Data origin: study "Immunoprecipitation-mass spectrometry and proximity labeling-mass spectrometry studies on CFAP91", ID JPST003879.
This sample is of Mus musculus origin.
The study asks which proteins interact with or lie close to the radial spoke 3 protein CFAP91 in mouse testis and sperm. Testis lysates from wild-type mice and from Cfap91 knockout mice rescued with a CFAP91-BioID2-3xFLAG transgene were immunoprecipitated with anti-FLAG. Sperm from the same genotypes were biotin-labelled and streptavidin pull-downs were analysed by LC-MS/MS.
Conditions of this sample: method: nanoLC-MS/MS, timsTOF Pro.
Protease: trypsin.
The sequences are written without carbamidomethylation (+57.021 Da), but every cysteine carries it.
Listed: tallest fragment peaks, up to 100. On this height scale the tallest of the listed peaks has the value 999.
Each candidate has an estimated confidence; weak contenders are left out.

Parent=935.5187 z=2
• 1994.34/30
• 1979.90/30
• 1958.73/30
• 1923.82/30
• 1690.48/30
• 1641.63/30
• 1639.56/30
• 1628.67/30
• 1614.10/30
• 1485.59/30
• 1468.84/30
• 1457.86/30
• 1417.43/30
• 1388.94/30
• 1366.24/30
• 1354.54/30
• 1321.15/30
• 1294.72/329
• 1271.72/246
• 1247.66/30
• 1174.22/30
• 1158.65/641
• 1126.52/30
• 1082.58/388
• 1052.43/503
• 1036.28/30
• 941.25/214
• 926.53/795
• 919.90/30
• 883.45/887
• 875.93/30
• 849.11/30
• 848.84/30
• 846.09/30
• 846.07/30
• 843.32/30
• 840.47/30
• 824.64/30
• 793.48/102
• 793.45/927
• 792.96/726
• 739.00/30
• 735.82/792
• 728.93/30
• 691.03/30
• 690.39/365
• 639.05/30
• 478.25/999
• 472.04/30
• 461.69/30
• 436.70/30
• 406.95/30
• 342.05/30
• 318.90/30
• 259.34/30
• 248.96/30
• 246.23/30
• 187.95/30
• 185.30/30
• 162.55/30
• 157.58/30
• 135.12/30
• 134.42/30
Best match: unidentified
Observed mass: 1869.023 Da